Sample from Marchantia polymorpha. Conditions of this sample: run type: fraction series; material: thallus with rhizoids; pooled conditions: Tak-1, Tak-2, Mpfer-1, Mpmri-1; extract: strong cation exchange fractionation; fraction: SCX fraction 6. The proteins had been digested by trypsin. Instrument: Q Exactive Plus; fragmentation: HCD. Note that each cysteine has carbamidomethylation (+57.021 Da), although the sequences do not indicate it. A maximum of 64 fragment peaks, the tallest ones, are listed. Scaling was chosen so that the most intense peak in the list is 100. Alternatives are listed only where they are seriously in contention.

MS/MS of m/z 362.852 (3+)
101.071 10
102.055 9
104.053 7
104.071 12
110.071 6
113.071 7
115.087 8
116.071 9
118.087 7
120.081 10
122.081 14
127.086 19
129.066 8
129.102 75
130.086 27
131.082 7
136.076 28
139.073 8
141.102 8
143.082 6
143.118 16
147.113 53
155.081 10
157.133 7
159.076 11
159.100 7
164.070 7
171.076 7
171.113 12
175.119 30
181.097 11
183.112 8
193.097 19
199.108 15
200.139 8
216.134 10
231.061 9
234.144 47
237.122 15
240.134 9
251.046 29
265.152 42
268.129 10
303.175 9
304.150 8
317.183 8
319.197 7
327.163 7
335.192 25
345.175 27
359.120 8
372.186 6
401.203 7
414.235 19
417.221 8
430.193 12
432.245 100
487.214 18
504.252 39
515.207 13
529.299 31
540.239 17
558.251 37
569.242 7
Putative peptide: AKDDAGPPTSK [very strong, 98%]
Mods: none | Calculated mass: 1085.5353 Da | Share of listed intensity explained: 57% | Bonds covered: 7 of 10 | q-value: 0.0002 | Order not shown by the fragments: A1-K2, A5-G6
Matched peaks:
m/z 101.071: AG-CO internal
m/z 127.086: GP-CO internal
m/z 129.066: AG internal
m/z 129.102: y1-H2O+
m/z 130.086: y1-NH3+
m/z 147.113: y1+
m/z 155.081: GP internal
m/z 171.113: PT-CO internal
m/z 181.097: PT-H2O internal
m/z 183.112: b2-NH3+
m/z 199.108: PT internal
m/z 200.139: b2+
m/z 216.134: y2-H2O+
m/z 231.061: DD internal
m/z 234.144: y2+
m/z 265.152: y5++
m/z 317.183: y3-H2O+
m/z 335.192: y3+
m/z 359.120: DDAG internal
m/z 414.235: y4-H2O+
m/z 430.193: b4+
m/z 432.245: y4+
m/z 529.299: y5+
m/z 540.239: b6-H2O+
m/z 558.251: b6+